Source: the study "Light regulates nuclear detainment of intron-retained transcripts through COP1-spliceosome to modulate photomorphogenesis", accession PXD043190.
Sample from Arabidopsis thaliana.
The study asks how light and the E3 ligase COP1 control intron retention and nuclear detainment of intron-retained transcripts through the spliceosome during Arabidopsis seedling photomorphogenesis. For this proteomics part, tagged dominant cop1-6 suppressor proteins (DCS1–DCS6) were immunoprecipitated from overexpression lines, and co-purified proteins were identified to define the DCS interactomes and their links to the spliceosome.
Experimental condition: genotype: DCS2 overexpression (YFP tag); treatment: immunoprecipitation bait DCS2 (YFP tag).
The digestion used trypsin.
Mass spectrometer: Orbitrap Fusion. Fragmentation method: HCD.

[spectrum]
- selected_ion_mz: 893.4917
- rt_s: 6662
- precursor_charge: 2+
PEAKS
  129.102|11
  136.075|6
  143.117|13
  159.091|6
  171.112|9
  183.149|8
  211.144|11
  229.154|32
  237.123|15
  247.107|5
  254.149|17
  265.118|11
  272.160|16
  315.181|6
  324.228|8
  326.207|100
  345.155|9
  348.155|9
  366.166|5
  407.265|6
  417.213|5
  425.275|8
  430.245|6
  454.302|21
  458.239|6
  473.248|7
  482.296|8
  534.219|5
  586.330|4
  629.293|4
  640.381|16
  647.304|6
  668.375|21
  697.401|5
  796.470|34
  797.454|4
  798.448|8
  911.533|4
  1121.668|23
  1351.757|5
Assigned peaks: immonium Y (136.075), a2 (143.117), immonium W (159.091), b2 (171.112), y2-H2O (211.144), y2 (229.154), int(TY-CO) (237.123), int(TY-H2O) (247.107), b3-H2O (254.149), int(TY) (265.118), b3 (272.160), int(WK) (315.181), int(PLL) (324.228), y3 (326.207), int(TGW) (345.155), int(TYT-H2O) (348.155), int(TYT) (366.166), b4-H2O (417.213), int(PLLT) (425.275), y4 (454.302), int(LTGW) (458.239), int(TGWK) (473.248), int(PLLTG) (482.296), y5 (640.381), b6-H2O (647.304), int(PLLTGW) (668.375), y6 (697.401), y7 (798.448), y8 (911.533), y10 (1121.668), y12 (1351.757)
Potential peptides:
1) GITYTEPLLTGWKPPL (0.99)
Mods: none; Molecular formula: C86H132N18O23; Calculated monoisotopic mass: 1784.9713 Da; Matched intensity: 84%; Bonds covered: 11 of 15; Taxon: Arabidopsis thaliana; Cleavage: one end was not made by the enzyme